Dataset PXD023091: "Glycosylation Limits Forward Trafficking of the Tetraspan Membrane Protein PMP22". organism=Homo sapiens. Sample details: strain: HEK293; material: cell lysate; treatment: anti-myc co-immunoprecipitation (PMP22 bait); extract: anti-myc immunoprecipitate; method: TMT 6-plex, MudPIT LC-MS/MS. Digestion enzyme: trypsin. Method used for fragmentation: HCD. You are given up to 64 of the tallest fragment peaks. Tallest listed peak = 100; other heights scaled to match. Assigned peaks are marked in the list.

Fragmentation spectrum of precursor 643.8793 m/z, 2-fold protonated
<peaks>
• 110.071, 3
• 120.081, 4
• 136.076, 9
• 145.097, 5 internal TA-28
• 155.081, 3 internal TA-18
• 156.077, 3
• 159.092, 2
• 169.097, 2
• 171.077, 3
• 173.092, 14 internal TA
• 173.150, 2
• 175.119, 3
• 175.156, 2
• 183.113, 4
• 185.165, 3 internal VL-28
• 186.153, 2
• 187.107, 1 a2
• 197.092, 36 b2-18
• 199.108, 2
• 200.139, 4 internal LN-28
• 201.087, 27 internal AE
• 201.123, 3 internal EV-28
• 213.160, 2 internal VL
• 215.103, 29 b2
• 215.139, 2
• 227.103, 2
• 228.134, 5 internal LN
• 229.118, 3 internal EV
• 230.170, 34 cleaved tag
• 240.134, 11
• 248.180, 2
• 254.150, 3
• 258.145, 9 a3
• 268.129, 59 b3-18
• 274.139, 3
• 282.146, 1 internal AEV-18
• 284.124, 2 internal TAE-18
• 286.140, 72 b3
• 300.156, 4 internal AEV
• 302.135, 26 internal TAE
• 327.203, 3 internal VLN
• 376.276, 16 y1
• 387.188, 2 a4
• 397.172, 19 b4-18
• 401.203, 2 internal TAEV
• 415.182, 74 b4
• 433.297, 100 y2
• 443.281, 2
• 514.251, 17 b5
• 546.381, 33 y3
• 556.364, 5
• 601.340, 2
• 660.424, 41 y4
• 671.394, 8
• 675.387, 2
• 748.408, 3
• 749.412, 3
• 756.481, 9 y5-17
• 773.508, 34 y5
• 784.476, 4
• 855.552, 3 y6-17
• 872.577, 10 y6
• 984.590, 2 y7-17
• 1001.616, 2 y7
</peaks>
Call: (ac)-ATAEVLNIGK(tmt) (0.99)
Mods: acetylation on the N-terminus and a TMT 6/10/11-plex tag on K10 | Formula: C54[13C]4H100N13[15N]O18 | Monoisotopic mass: 1285.7445 Da | Mass error: -0.3 ppm | Matched intensity: 89% | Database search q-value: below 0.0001 | Source protein: Bifunctional phosphoribosylaminoimidazole carboxylase/phosphoribosylaminoimidazole succinocarboxamide synthetase (PAICS, P22234) | Species: Homo sapiens | Observed mass: 1285.744 Da